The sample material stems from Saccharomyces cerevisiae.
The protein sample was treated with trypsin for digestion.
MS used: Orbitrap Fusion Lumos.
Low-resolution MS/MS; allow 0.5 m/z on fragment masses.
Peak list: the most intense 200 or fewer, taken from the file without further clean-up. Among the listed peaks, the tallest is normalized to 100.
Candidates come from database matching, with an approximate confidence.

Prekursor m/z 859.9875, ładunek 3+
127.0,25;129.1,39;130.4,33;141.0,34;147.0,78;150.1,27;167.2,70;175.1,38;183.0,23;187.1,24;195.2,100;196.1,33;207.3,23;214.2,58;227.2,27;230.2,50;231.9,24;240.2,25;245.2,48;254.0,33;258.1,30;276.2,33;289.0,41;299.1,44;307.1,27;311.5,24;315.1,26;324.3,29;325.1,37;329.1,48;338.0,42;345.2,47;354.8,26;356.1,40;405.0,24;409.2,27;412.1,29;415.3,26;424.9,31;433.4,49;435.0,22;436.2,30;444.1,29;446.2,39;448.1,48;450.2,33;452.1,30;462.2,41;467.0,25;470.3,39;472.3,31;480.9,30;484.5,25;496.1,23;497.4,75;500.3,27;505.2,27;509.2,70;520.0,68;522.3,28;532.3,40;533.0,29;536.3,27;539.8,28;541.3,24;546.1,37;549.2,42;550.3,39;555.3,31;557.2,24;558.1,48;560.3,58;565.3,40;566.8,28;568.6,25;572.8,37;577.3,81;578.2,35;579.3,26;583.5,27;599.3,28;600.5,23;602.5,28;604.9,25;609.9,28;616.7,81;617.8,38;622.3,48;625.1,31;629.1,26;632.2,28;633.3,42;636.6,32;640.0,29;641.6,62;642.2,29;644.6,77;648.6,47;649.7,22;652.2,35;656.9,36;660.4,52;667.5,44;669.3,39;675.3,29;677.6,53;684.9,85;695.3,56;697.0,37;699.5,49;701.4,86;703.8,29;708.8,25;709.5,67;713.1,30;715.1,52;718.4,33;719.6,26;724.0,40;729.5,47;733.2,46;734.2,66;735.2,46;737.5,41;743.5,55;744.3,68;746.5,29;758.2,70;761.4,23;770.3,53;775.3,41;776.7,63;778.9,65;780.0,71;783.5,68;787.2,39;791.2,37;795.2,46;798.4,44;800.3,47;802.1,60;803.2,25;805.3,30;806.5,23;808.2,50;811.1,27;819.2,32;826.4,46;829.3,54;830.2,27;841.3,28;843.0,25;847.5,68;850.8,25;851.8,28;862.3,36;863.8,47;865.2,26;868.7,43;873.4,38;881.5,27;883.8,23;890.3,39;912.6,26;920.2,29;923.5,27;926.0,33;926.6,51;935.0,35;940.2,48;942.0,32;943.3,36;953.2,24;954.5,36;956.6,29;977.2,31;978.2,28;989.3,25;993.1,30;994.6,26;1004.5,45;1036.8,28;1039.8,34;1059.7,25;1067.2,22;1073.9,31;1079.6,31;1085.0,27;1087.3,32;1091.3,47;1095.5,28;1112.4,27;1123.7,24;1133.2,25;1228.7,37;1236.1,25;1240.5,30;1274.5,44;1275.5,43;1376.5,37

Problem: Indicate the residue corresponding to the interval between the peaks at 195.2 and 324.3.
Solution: The gap equals 129.1 and corresponds to glutamate (E), which has a residue mass of 129.0.

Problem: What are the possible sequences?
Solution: GHEGKS[Phospho]DDEGNGS[Phospho]GDENGVDSVEK (98%)

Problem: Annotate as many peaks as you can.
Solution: y1+ = 147.0, a2+ = 167.2, b2+ = 195.2, y2+ = 276.2, b3+ = 324.3, y4+ = 462.2, b5+ = 509.2, y5+ = 577.3, y5+ iso1 = 578.2, b12-H3PO4++ or b17-H3PO4+++ = 583.5, b12++ = 632.2, y7+ = 733.2, b7+ = 791.2, y23+++ = 841.3, y8+ = 847.5, b17++ = 923.5, y10+ = 1091.3

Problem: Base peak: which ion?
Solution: The m/z 195.2 peak is b2+, meaning the first 2 residues (GH), charge 1+.

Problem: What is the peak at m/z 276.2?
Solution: Ion y2+ is the peak at m/z 276.2: the last 2 residues (EK), charge 1+.

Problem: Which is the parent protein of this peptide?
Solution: AP-1-like transcription factor YAP7 (YAP7, Q08182), residues 107 to 130.